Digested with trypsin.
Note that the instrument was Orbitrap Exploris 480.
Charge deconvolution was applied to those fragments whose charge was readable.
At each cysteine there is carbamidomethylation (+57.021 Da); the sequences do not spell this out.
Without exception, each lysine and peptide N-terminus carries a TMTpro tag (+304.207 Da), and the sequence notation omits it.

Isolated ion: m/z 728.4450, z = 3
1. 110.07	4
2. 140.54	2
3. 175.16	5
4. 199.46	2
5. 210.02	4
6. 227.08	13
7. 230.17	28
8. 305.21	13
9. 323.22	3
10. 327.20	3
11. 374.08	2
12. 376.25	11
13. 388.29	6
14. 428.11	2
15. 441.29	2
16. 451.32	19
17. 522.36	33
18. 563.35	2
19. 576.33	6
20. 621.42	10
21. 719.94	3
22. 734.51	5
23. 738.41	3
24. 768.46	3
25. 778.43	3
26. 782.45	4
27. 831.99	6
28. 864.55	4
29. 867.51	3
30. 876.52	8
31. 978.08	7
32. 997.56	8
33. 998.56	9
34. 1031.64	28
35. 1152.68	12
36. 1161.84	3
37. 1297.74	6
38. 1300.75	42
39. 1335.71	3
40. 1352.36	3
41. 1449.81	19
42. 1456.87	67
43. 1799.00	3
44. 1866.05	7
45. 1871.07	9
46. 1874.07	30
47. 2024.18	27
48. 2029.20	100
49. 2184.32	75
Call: AAESGKPAEIVAK, probability 0.99
Modified residues: only the fixed ones; Formula: C79[13C]21H170N18[15N]6O28; Calculated monoisotopic mass: 2182.3143 Da; Backbone bonds with an ion: 7 of 12; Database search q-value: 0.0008; Order not shown by the fragments: A2-E3, S4-K6, P7-E9
Peaks accounted for: 305.21 intact tag | 376.25 b1 | 451.32 y1 | 522.36 y2 | 576.33 b3 | 621.42 y3 | 734.51 y4 | 1031.64 y7 | 1152.68 b6 | 1449.81 b9